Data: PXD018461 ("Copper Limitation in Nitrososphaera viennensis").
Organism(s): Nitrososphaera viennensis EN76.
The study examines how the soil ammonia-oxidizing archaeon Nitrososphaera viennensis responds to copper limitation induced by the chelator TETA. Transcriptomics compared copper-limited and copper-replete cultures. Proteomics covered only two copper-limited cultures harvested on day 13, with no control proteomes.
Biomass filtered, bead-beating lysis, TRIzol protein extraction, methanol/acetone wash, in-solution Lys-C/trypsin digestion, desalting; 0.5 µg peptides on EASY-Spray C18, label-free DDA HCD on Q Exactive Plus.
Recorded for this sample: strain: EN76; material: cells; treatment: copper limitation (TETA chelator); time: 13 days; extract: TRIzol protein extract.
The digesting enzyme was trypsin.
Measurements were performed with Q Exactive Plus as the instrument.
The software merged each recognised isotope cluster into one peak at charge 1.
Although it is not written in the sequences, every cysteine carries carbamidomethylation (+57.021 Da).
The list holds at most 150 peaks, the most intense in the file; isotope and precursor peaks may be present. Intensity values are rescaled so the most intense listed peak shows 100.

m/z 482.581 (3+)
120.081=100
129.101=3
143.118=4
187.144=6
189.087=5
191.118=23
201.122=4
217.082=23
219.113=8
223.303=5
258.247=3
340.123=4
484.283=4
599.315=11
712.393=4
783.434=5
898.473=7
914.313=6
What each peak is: 120.081: immonium F | 129.101: y1-H2O+ | 189.087: internal SE-CO | 191.118: a2+ | 217.082: internal SE | 219.113: b2+ | 340.123: internal DSH | 484.283: y4+ | 599.315: y5+ | 712.393: y6+ | 783.434: y7+ | 898.473: y8+
Likeliest peptide: FASELDALDSHIK
Match probability: 0.99
Mods: none
Theoretical neutral mass: 1444.7198 Da
Explained intensity: 88%
Bonds covered: 6 of 12
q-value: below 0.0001
Observed mass: 1444.721 Da
Stretches of unproven order: F1-A2, S3-L5, S10-K13